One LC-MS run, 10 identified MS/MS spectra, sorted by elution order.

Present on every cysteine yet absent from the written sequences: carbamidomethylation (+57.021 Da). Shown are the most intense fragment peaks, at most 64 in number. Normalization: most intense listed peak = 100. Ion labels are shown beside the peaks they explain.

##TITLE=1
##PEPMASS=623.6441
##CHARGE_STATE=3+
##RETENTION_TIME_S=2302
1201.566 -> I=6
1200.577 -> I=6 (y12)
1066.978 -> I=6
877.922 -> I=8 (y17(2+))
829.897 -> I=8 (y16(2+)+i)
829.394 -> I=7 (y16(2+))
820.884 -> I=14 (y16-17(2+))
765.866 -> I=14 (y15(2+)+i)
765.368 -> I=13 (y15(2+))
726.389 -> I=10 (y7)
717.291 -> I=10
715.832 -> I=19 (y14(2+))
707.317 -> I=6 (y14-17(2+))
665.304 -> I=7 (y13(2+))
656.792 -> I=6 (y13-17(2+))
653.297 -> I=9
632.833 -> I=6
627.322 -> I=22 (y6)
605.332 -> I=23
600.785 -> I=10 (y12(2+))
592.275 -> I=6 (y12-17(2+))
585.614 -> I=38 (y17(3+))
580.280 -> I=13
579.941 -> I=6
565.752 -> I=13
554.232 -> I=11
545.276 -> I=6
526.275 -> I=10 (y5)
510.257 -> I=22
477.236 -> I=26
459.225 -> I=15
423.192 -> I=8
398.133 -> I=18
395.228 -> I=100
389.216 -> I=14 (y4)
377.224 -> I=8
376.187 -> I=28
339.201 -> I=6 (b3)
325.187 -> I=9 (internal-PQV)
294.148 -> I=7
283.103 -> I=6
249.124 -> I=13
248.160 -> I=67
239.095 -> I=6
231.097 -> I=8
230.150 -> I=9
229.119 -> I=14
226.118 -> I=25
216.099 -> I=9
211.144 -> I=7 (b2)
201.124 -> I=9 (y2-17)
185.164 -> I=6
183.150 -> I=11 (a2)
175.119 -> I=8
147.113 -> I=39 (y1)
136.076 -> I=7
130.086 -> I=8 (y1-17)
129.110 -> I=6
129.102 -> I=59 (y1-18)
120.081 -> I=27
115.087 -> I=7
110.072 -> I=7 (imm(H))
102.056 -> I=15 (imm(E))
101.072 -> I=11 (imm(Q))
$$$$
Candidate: LPQVTESSGNEVTHGNAK selected as M+1
Confidence in the match: 99%
Other possibilities: n/a

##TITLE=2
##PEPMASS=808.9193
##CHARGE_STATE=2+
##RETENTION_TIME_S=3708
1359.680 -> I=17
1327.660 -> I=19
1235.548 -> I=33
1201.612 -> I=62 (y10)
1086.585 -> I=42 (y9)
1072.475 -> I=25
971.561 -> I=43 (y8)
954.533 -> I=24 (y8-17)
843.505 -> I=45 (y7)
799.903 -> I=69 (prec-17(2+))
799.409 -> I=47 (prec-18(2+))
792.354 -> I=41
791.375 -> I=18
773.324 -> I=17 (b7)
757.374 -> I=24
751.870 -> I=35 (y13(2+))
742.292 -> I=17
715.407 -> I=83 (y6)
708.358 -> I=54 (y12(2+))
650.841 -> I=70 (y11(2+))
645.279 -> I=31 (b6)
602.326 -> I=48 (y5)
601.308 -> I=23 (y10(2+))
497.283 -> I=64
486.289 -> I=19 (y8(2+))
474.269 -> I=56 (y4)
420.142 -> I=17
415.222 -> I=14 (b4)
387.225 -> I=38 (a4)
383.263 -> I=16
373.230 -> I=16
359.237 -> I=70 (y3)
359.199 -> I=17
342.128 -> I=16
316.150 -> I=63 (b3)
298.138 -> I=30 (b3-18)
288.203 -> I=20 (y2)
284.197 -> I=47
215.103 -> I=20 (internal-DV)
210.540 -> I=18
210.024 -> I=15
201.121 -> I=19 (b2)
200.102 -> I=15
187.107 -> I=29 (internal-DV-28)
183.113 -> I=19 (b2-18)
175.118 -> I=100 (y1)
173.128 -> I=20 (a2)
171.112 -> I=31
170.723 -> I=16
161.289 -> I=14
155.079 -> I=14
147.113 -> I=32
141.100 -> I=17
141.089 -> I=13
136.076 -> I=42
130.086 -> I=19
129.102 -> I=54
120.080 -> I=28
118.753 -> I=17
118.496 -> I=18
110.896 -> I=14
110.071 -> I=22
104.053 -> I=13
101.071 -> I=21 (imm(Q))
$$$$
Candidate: LSDVDDQKLQDALR selected as M+1
Confidence in the match: 99%
Other possibilities: n/a

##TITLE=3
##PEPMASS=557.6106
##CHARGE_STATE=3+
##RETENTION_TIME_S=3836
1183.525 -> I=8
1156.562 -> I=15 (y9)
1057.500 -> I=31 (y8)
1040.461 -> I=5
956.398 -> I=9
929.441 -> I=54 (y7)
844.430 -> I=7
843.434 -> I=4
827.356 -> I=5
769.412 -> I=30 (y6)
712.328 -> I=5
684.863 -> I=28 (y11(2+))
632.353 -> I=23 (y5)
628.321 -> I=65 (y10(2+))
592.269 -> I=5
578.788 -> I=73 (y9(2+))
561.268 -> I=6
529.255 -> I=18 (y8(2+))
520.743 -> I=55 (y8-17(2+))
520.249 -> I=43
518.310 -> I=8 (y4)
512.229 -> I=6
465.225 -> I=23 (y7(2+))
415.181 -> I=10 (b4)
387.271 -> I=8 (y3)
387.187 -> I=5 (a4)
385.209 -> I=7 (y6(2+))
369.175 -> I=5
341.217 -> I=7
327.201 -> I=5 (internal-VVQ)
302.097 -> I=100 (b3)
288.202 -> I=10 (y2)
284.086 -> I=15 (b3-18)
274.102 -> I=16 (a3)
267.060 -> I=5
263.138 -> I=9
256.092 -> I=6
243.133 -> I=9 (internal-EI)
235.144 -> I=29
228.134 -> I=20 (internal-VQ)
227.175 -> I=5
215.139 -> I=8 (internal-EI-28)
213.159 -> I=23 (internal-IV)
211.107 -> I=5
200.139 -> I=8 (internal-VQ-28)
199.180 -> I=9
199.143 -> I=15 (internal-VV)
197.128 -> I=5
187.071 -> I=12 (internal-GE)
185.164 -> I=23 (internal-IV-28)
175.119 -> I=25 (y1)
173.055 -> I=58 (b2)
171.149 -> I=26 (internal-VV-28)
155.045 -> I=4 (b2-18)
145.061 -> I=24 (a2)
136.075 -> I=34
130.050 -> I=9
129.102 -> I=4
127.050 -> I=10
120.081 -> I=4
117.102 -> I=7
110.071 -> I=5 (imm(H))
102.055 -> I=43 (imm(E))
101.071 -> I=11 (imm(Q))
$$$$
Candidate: DGEIVVQCHNMVLR selected as M+1
Confidence in the match: 99%
Other possibilities: n/a

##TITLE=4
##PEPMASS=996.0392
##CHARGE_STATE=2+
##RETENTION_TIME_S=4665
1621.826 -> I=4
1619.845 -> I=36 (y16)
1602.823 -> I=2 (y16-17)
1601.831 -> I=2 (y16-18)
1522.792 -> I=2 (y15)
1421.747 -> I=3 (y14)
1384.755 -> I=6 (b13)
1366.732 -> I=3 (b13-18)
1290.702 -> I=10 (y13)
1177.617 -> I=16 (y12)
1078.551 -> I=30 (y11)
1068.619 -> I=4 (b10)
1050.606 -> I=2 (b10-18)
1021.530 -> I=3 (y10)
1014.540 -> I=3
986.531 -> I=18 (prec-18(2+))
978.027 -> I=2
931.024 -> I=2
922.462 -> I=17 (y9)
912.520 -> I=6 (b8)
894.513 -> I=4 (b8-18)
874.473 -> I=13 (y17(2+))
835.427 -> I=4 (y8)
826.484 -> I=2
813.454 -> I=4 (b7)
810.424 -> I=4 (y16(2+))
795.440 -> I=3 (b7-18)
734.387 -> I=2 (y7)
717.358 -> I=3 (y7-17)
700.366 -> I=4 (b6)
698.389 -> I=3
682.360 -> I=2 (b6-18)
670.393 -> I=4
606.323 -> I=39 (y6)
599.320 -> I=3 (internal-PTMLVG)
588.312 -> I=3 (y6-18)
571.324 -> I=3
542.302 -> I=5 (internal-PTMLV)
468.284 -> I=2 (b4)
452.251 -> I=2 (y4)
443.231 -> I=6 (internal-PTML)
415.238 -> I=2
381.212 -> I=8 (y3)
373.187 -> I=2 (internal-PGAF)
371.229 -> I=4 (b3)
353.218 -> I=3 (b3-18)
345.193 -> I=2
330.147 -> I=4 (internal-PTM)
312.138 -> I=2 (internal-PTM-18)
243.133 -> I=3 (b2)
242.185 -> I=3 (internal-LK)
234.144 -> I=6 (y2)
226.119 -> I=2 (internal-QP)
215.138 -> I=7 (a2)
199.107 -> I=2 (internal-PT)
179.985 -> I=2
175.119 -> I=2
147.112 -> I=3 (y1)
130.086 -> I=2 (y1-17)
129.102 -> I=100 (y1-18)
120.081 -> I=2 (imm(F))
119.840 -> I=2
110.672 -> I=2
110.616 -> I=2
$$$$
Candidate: ELKPTMLVGVSTQPGAFSK selected as M+1
Confidence in the match: 99%
Other possibilities: n/a

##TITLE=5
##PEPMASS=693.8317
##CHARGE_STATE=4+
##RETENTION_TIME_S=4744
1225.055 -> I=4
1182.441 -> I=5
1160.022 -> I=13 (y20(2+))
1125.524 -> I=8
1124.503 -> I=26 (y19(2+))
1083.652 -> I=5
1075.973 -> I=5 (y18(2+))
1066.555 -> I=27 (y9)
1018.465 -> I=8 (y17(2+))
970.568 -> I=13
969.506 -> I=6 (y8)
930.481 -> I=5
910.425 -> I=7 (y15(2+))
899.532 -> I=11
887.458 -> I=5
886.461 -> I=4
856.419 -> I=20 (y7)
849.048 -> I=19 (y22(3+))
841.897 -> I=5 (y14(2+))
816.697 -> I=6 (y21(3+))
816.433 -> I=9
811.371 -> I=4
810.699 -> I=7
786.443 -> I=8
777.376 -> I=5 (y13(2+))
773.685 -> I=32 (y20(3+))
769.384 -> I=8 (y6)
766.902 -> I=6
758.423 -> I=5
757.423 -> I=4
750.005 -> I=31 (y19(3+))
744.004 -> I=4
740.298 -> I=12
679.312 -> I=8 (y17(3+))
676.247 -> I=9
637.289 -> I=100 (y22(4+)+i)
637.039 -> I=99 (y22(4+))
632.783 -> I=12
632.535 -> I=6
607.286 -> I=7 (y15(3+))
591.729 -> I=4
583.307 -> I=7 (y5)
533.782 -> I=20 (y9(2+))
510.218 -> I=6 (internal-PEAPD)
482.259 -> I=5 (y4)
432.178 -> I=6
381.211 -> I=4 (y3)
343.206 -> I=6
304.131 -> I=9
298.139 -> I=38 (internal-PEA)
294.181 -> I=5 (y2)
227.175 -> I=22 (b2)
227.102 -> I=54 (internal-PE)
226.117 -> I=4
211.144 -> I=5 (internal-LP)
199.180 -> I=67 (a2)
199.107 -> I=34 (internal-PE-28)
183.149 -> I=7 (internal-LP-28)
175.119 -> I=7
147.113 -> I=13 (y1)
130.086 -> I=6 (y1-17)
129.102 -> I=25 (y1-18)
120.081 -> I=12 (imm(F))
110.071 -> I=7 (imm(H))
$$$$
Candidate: LLPEAPDSEHEDEDKPLSWTTSFK selected as M+1
Confidence in the match: 99%
Other possibilities: n/a

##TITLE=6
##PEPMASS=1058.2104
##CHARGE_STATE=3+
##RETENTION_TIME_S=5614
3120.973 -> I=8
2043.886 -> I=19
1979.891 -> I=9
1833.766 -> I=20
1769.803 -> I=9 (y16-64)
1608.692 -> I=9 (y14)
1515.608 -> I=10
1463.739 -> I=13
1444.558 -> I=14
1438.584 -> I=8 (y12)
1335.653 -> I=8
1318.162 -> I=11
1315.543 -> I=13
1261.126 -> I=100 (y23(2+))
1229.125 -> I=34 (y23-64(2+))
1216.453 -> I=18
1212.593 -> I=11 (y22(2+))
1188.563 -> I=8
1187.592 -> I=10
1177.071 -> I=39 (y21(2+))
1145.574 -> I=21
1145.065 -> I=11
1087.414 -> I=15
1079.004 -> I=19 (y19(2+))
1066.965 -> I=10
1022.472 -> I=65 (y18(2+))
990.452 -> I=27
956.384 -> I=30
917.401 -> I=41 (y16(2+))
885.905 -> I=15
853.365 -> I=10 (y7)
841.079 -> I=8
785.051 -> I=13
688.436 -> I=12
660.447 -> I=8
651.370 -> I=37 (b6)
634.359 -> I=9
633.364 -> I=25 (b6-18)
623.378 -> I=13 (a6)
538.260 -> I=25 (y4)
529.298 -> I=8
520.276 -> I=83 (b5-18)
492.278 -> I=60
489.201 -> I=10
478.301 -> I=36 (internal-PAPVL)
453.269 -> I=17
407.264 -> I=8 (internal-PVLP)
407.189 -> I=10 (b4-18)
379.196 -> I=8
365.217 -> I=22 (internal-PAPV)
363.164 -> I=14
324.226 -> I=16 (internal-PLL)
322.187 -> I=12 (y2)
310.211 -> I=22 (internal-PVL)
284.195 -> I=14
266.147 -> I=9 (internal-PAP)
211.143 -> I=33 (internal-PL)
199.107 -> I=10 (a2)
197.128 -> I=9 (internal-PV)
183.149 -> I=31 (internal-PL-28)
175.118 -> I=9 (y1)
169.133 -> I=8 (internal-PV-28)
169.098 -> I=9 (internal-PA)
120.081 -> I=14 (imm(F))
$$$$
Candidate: EPTPLLPAPVLPLPQGISDM(ox)VHAEDSEFR selected as M+1
Confidence in the match: 85%
Other possibilities: none of these, probability 15%

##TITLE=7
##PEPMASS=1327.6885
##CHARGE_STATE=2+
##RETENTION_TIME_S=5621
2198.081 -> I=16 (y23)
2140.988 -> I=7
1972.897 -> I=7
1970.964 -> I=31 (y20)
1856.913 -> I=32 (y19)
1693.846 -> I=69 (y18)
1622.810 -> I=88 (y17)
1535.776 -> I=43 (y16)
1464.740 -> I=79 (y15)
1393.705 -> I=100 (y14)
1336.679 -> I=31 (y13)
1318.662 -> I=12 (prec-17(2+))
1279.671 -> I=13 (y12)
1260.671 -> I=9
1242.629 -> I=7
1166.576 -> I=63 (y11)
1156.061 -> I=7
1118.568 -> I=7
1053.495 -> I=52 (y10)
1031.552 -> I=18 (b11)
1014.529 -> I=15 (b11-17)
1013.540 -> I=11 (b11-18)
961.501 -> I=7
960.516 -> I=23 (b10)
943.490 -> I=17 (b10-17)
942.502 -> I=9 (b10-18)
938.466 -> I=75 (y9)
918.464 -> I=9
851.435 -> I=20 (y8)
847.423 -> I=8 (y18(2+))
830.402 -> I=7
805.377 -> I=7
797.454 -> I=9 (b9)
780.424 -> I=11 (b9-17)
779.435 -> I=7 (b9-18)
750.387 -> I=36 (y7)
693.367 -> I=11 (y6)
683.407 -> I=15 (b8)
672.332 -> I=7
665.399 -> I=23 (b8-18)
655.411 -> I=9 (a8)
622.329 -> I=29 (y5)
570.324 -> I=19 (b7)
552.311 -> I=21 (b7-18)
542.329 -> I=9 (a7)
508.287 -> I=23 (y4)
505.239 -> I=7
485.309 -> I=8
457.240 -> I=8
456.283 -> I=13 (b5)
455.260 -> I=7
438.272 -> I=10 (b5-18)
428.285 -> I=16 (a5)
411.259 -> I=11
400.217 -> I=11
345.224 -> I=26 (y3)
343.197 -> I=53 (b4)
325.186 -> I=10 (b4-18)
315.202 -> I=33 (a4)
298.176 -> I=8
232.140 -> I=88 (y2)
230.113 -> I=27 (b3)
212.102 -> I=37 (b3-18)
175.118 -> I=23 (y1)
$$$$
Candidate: GTAILGGLNYASAAGGILDSTGANYIGR selected as M+1
Confidence in the match: 99%
Other possibilities: n/a

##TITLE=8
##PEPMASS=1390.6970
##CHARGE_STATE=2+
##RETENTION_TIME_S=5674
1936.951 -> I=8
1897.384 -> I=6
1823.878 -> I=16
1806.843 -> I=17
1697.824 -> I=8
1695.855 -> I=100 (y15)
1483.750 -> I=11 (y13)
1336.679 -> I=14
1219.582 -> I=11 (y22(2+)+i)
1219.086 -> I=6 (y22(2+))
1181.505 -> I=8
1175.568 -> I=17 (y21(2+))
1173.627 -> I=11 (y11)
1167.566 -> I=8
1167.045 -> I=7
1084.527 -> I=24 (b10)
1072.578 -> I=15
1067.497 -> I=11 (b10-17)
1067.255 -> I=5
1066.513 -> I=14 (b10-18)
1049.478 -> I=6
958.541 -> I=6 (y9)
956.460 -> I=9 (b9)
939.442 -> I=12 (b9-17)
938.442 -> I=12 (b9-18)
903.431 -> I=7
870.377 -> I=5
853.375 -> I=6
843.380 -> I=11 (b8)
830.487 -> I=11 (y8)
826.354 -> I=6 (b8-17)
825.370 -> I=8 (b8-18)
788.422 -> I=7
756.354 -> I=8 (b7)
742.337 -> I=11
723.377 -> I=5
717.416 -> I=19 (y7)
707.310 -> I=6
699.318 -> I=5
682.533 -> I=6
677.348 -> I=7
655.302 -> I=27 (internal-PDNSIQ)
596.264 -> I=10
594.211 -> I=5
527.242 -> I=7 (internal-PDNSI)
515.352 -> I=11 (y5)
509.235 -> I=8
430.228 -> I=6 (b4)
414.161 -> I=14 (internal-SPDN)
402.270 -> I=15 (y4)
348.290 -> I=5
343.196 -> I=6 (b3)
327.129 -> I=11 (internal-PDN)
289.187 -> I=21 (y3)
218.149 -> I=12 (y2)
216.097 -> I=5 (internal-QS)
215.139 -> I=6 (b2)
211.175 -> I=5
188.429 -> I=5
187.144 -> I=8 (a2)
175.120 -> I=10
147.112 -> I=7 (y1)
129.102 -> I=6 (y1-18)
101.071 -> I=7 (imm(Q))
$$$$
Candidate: TLQSPDNSIQPDFYTNQLSDLLAAK selected as M+1
Confidence in the match: 99%
Other possibilities: n/a

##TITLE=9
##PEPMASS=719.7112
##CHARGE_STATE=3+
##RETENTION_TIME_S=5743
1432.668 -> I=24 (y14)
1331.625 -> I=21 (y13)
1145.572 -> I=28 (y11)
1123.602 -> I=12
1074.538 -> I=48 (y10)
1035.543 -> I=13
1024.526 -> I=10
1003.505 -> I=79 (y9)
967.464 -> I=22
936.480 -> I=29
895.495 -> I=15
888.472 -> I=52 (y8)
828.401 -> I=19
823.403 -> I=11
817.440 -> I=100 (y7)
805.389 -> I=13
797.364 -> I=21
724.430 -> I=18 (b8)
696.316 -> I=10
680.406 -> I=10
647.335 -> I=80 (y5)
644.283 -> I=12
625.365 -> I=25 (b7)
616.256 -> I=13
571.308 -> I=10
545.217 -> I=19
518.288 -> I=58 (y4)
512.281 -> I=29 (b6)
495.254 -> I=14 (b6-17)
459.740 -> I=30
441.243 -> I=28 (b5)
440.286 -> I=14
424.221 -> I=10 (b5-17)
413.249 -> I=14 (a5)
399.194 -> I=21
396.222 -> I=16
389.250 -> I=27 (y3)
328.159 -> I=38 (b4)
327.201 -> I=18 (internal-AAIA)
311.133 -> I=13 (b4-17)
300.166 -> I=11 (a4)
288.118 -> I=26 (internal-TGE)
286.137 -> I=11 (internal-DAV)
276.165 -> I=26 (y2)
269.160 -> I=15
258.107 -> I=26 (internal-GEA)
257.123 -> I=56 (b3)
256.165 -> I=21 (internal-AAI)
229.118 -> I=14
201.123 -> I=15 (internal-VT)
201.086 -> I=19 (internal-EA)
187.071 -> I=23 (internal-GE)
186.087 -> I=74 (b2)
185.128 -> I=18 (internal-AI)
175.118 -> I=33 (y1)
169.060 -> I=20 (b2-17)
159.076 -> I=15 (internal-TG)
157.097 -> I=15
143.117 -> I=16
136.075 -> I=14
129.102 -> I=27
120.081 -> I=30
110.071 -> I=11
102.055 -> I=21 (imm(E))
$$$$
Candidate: GQAAIALVTGEAADAVAEEITR selected as M+1
Confidence in the match: 99%
Other possibilities: n/a

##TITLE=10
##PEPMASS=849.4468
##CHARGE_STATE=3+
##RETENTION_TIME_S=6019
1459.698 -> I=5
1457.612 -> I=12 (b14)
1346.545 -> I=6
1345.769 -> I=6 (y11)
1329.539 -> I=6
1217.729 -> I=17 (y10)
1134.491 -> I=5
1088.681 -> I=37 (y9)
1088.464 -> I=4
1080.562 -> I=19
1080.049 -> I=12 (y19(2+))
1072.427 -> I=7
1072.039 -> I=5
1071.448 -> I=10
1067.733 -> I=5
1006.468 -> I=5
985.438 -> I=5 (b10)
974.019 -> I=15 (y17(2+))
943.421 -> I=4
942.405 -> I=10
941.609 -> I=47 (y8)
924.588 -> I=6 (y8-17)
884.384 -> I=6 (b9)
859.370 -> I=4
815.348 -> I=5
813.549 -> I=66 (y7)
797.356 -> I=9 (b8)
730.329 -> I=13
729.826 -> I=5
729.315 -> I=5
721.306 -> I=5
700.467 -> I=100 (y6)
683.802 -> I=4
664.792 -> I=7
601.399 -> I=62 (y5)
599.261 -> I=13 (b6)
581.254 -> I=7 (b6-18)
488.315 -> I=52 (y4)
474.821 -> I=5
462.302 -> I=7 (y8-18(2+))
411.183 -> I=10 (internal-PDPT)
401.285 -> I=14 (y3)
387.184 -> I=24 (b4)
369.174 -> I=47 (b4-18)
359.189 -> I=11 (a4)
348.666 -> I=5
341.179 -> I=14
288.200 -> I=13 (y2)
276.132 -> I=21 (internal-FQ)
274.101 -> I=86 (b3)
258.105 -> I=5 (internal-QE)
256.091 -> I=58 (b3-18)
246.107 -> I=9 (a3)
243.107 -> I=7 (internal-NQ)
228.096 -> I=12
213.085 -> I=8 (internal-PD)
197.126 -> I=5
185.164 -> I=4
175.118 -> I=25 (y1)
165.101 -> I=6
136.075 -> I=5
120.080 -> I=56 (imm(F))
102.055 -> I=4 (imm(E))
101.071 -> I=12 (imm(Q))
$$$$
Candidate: DGTLPDPTSTTNQEFQIVLSILR selected as M+1
Confidence in the match: 99%
Other possibilities: n/a

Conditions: Organism(s): Marchantia polymorpha. Thalli with rhizoids ground, urea/DTT extraction, chloroform-methanol precipitation, trypsin digest; pooled library SCX StageTip fractionation; EASY-nLC 1200 C18 nanoLC, Q Exactive Plus, data-dependent Top15 HCD. Conditions of this sample: run type: fraction series; material: thallus with rhizoids; pooled conditions: Tak-1, Tak-2, Mpfer-1, Mpmri-1; extract: strong cation exchange fractionation; fraction: SCX fraction 7. The protease used was trypsin. Instrument: Q Exactive Plus, HCD.